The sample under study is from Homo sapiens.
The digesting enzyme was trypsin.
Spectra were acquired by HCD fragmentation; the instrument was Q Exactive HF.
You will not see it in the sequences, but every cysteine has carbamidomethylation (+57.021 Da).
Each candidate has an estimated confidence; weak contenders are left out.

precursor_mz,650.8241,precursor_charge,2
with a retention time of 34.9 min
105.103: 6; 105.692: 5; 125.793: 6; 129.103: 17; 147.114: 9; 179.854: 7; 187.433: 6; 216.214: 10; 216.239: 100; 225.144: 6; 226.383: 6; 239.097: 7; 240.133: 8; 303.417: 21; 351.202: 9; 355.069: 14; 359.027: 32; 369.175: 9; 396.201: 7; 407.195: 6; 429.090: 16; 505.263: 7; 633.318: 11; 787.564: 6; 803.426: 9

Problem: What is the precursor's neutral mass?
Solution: The expression (m/z − 1.00728) × 2 evaluates to 1299.634 Da.

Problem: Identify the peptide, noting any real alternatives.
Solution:
1. (-17.03)-QKEEGLQASAEK (prob. 99%)

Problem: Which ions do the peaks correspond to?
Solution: y1 (147.114) | y5 (505.263) | y6 (633.318) | y8 (803.426) | b2 (240.133) | b3 (369.175) | y1-H2O (129.103)